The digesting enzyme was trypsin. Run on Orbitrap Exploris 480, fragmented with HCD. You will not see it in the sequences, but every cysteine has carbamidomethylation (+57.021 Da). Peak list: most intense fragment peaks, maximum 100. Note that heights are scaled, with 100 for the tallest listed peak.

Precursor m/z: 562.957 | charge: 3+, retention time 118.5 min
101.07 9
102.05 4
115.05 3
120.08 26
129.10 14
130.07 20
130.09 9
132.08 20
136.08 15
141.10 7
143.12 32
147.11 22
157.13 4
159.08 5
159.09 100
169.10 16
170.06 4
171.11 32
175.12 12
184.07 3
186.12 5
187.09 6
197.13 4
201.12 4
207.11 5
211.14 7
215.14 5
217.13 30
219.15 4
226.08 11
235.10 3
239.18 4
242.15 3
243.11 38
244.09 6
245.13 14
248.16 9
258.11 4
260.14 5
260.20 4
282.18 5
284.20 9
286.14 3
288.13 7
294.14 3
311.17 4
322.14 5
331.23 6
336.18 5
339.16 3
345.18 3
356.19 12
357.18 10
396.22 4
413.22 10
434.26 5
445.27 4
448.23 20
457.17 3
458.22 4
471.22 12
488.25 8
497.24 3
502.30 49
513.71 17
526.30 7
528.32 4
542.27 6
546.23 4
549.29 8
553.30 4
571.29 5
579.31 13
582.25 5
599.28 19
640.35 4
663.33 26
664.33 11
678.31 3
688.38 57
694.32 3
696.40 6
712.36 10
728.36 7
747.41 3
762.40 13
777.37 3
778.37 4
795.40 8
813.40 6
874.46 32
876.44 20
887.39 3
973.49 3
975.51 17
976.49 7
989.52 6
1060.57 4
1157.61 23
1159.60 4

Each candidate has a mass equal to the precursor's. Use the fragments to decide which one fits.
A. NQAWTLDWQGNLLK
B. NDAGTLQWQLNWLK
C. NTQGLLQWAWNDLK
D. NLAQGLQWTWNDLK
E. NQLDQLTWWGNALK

Option E: NQLDQLTWWGNALK. b and y ion matches: 3 for A, 2 for B, 2 for C, 2 for D and 15 for E.

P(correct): 99%
Interpreted peaks: immonium Q at 101.07, y1-H2O at 129.10, y1-NH3 at 130.09, y1 at 147.11, immonium W at 159.09, b2-NH3 at 226.08, b2 at 243.11, y2 at 260.20, y3 at 331.23, y6-NH3++ at 336.18, b3-NH3 at 339.16, b3 at 356.19, internal QLD at 357.18, y4 at 445.27, internal DQLT at 458.22, b4 at 471.22, y8++ at 488.25, y5 at 502.30, b5-NH3 at 582.25, b5 at 599.28, y6 at 688.38, b6 at 712.36, b7-H2O at 795.40, b7 at 813.40, y7 at 874.46, y8 at 975.51
Apparently also in the isolation window: GLLPFPAINVNDSVTK (3+, m/z 562.31): b2 at 171.11, y2 at 248.16, b3 at 284.20, y4 at 434.26, b5 at 528.32, y5 at 549.29, y6 at 663.33, b7 at 696.40, y7 at 762.40, y8 at 876.44, y9 at 989.52, y10 at 1060.57, y11 at 1157.61